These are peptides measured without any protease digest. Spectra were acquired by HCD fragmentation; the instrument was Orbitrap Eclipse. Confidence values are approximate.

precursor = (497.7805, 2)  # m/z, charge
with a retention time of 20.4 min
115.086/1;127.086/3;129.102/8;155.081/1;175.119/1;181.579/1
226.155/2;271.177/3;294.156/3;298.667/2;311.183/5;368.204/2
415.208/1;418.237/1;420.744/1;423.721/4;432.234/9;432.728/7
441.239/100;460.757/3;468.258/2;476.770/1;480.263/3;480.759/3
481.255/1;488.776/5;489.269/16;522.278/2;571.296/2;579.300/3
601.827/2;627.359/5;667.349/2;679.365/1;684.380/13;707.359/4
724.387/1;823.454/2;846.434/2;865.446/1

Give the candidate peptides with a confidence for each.
GPRGPGGQRL (almost certain, 99%)

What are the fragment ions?
y(6) 627.359, y(7) +G 684.380, y(8)++ +R 420.744, b(2) +GP 155.081, b(3) +R 311.183, b(4) +G 368.204, b(6) +PG 522.278, b(7) +G 579.300, b(8) +Q 707.359, b(9)++ +R 432.234, y(2)-NH3 271.177, y(7)-NH3 667.349, y(8)-NH3 823.454, y(9)-NH3++ 460.757, b(3)-NH3 294.156, b(9)-NH3 846.434, b(9)-NH3++ 423.721, a(2) 127.086, a(8) 679.365, p-H2O++ 488.776, p-NH3++ 489.269